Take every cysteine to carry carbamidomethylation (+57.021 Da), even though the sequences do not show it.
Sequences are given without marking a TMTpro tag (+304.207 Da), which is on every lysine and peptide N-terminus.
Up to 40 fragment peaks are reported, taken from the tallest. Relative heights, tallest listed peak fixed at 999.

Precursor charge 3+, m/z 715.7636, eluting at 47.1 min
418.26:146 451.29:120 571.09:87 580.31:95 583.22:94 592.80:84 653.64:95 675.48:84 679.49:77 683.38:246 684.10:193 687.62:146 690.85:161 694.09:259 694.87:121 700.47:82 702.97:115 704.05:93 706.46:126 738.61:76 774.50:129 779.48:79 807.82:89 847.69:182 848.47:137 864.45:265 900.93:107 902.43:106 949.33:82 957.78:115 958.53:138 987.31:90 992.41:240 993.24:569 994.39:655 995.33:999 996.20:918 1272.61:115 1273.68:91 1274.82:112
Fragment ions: 418.26 [b1], 451.29 [y1], 580.31 [y2], 675.48 [b4], 700.47 [y7 2+], 774.50 [b10-H2O 2+], 779.48 [y9 2+], 807.82 [y10 2+], 864.45 [y11 2+]
Top candidate: LLGSAGSNKEEK
Probability: 0.90
Close rivals: -
Formula: C75[13C]21H164N18[15N]6O29
Calculated mass: 2144.2623 Da
Error: +3.1 ppm
Intensity explained: 14%
Bond coverage: 7 of 11
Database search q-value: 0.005
Source protein: Ribosome quality control complex subunit NEMF (NEMF, O60524)
Protein positions: 897-908
Precursor neutral mass: 2144.269 Da
Order not shown by the fragments: G6-E10

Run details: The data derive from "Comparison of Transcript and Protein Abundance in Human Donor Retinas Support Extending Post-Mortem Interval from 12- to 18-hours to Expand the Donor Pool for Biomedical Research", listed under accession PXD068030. The sample was obtained from Homo sapiens. Conditions of this sample: material: retina (macular punch inferior to fovea); mixed in multiplex: post-mortem interval 12 h and 18 h, 7 donors; fraction: high pH fraction 34% acetonitrile. Proteins were cut into peptides with trypsin. Fragmentation by CID; spectra measured on Orbitrap Eclipse. The fragment scans are low resolution (about ±0.5 m/z).